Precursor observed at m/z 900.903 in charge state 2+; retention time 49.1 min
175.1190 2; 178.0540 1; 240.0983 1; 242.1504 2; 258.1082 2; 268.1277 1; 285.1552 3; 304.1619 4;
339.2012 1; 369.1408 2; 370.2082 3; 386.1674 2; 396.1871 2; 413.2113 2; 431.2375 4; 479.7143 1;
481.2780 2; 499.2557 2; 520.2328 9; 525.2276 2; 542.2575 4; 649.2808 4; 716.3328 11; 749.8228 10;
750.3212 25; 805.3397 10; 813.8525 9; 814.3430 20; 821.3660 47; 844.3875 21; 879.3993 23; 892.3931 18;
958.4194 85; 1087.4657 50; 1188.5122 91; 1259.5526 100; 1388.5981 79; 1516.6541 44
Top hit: [+43.0058]-LQQEATEHATESEER
Probability: 0.60
Lower-ranked matches: n/a
Assigned peaks: y1 (175.1190); internal QE-H2O (240.0983); internal QE (258.1082); b2-NH3 (268.1277); b2 (285.1552); y2 (304.1619); internal QQE (386.1674); b3-NH3 (396.1871); b3 (413.2113); y8++ (479.7143); y4 (520.2328); b4-NH3 (525.2276); b4 (542.2575); y5 (649.2808); y13-H2O++ (749.8228); y6 (750.3212); b14-NH3++ (805.3397); b14++ (813.8525); y14-NH3++ (814.3430); y7 (821.3660); prec-NH3++ (892.3931); y8 (958.4194); y9 (1087.4657); y10 (1188.5122); y11 (1259.5526); y12 (1388.5981); y13 (1516.6541)

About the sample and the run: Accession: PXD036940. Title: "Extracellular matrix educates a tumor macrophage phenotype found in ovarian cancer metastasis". The sample was taken from Homo sapiens. Recorded for this sample: clinical group: ovarian cancer metastasis; extract: ECM enrichment, urea solubilization, trypsin digest. Proteins were proteolysed with trypsin. The experiment used Q Exactive as its mass spectrometer.